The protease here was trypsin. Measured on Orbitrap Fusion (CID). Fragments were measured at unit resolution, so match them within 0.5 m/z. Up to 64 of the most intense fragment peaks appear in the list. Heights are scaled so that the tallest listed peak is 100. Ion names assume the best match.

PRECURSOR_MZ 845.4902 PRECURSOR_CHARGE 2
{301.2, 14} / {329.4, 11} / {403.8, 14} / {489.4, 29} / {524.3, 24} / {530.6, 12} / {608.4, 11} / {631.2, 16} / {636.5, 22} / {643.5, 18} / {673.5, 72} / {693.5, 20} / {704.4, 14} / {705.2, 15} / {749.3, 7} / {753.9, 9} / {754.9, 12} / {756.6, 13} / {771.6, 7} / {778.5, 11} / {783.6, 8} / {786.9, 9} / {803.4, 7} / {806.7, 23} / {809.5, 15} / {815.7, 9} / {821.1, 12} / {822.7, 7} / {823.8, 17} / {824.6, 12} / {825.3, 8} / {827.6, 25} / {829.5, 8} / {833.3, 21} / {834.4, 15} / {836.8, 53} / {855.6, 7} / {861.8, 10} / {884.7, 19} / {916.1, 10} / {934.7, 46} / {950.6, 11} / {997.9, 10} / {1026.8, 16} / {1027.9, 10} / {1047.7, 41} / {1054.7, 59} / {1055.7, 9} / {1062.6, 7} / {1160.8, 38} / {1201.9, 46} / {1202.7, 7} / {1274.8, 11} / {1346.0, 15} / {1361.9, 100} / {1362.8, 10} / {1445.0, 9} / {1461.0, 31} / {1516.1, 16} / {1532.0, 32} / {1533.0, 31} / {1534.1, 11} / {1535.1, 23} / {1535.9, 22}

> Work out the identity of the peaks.
y6 (643.5), y7 +L (756.6), y8 +Q (884.7), y9 +I (997.9), y10 +G (1054.7), y11 +F (1201.9), y12 +C[+57.0215] (1361.9), b1 +[+229.1629]-V (329.4), b2 +C[+57.0215] (489.4), b3 +F (636.5), b4 +G (693.5), b5 +I (806.7), b6 +Q (934.7), b7 +L (1047.7), b8 +L (1160.8), b9 +N (1274.8), b11 +AV (1445.0), b12 +A (1516.1), a3 (608.4), p-H2O++ (836.8), y10 isotope (1055.7), y11 isotope (1202.7), y12 isotope (1362.8)

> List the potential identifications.
[+229.1629]-VC[+57.0215]FGIQLLNAVAR, 0.99